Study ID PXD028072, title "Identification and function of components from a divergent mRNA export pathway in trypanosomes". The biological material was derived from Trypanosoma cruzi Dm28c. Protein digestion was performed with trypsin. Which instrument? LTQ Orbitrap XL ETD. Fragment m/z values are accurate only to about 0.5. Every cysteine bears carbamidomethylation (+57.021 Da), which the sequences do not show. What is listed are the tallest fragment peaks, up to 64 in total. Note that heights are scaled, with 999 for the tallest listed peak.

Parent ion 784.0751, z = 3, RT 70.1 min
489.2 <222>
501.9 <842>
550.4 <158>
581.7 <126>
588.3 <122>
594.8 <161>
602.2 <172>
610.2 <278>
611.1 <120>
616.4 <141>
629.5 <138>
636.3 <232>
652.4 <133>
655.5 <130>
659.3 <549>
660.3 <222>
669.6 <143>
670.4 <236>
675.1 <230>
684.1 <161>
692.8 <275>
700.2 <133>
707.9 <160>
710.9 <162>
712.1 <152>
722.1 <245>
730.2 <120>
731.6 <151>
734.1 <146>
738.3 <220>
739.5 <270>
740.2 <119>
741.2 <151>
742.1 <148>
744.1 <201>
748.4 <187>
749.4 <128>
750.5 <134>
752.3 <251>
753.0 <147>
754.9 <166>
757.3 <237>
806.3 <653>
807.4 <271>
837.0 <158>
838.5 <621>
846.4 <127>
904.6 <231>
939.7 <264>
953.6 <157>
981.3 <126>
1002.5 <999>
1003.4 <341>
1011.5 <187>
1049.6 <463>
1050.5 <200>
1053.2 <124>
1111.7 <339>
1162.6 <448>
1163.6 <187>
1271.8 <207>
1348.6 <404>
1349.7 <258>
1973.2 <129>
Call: [Gln->pyro-Glu]-QPMPIKEEILGEPVFGLDAQR
Assignment confidence: firm
PTMs: cyclisation to pyroglutamate on the N-terminus
Protein match: Poly(A) export protein (TCDM_09440, V5B5G8)
Location: 147-167
Observed mass: 2349.203 Da
Residues the ladder does not order: Q1-K6, P13-V14, D18-R21
Fragment assignments: y4 at 489.2, y9++ at 501.9, b10++ at 581.7, y11++ at 594.8, y5 at 602.2, b11++ at 610.2, y6 at 659.3, b12++ at 675.1, y13++ at 707.9, y7 at 806.3, y15++ at 837.0, b15++ at 846.4, y9 at 1002.5, y9 isotope at 1003.4, b9 at 1049.6, b9 isotope at 1050.5, b10 at 1162.6, b10 isotope at 1163.6, b12 at 1348.6, b12 isotope at 1349.7